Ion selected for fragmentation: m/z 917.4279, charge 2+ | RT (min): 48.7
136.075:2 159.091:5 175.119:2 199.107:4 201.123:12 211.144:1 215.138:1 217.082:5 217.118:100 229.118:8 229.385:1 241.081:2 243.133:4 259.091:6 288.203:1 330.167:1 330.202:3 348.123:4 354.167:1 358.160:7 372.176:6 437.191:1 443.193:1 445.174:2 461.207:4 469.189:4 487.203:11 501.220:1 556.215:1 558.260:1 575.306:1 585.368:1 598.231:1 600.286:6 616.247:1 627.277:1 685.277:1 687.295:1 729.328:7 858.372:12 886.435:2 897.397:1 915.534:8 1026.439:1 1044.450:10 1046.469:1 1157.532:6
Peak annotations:
  159.091 W immonium
  199.107 y2-H2O
  201.123 a2
  211.144 LP internal
  215.138 LE-CO internal
  217.082 SE internal
  217.118 y2
  229.118 b2
  241.081 EE-H2O internal
  243.133 LE internal
  259.091 EE internal
  330.167 a3
  330.202 y3
  348.123 SEM internal
  354.167 LEE-H2O internal
  358.160 b3
  372.176 LEE internal
  445.174 EEW internal
  461.207 ISEM internal
  469.189 b4-H2O
  487.203 b4
  501.220 EELE internal
  600.286 b5
  729.328 b6
  858.372 b7
  1026.439 b8-H2O
  1044.450 b8
  1157.532 b9
Call: DLEELEEWISEMLPT - 99%
Mods: none | Calculated mass: 1832.8390 Da | Precursor error: +1.2 ppm | Share of listed intensity explained: 88% | Backbone bonds with an ion: 10 of 14 | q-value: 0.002 | Protein: Spectrin alpha chain, erythrocytic 1 (SPTA1, P02549) | Measured neutral mass: 1832.841 Da | Termini: one end was not made by the enzyme

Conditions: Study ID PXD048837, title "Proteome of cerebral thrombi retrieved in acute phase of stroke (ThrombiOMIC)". The material is from Homo sapiens. Thrombi homogenized in urea/thiourea/DDM/DTT lysis buffer, 100 µg protein short-run on urea PAGE, gel cut at 40 kDa, in-gel trypsin digestion; nanoLC (EASY-Spray C18, 120 min gradient) on Q Exactive Plus, label-free DDA. Sample details: material: cerebral thrombus; clinical group: acute ischemic stroke with large vessel occlusion; treatment: mechanical thrombectomy; extract: gel portion 130-40 kDa, in-gel tryptic digest. For digestion, trypsin was used. MS/MS fragmentation: HCD.